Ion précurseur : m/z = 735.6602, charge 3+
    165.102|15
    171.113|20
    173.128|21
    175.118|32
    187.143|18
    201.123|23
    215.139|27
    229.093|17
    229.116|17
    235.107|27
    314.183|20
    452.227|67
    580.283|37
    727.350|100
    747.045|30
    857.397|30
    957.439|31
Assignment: GGGGLGFELSEDETEFQYNR - probable, 90%
Explained intensity: 65% | Cleavages seen: 6 of 19 | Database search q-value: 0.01 | Measured neutral mass: 2203.959 Da | Residues whose order the peaks leave open: L5-E13, T14-E15, Y18-N19
Assignments:
    165.102|15 ?
    171.113|20 int(GL)
    173.128|21 int(LS-CO)
    175.118|32 y1
    187.143|18 ?
    201.123|23 int(LS)
    215.139|27 ?
    229.093|17 b4
    229.116|17 ?
    235.107|27 ?
    314.183|20 ?
    452.227|67 y3
    580.283|37 y4
    727.350|100 y5
    747.045|30 ?
    857.397|30 ?
    957.439|31 y7

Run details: Experimental condition: organism: marine phytoplankton community (marine metagenome); material: seawater particulate biomass on GFF filter; setting: coastal Antarctic surface ocean, shipboard incubation; treatment: zinc. The digest was prepared with trypsin. Which instrument? Orbitrap Fusion.